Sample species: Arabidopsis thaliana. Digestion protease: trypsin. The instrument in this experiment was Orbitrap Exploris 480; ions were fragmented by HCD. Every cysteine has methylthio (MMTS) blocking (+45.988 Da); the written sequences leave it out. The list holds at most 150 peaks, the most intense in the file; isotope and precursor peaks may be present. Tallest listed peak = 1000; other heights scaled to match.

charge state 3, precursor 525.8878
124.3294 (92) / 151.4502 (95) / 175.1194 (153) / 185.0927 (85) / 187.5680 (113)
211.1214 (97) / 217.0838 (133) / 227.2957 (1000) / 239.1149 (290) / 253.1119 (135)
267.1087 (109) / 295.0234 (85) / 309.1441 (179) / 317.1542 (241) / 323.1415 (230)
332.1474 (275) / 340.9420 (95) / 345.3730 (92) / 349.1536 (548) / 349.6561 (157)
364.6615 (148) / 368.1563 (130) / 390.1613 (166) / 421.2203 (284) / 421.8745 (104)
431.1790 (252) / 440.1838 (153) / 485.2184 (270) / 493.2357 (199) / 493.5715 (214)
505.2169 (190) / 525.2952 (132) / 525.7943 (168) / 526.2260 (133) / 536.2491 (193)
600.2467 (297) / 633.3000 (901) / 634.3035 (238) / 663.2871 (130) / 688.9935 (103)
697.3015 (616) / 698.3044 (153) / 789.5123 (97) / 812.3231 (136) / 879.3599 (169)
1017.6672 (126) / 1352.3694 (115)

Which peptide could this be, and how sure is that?
THEHGTTDPDYM[Oxidation]R
Est. probability: 99%

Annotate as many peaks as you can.
175.12 (y(1)), 485.22 (y(3)), 600.25 (y(4)), 697.30 (y(5)), 349.15 (y(5) 2+), 812.32 (y(6)), 239.11 (b(2)), 368.16 (b(3)), 505.22 (b(4)), 253.11 (b(4) 2+), 663.29 (b(6)), 332.15 (b(6) 2+), 879.36 (b(8)), 440.18 (b(8) 2+), 421.22 (y(3)-CH4SO), 536.25 (y(4)-CH4SO), 633.30 (y(5)-CH4SO), 317.15 (y(5)-CH4SO 2+), 323.14 (b(6)-H2O 2+), 431.18 (b(8)-H2O 2+), 211.12 (a(2)), 217.08 (int TD), 267.11 (int HE), 349.66 (y(5) 2+ iso1), 634.30 (y(5)-CH4SO iso1), 698.30 (y(5) iso1)

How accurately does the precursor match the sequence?
The computed m/z is 525.8879; the error is therefore -0.3 ppm.

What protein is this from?
(thale cress) hypothetical protein (AT9943_LOCUS9247, A0A7G2EGW6), residues 939 to 951 (shared; other genes: 5).

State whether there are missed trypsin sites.
There are none.

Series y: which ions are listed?
y1, y3, y4, y5 and y6.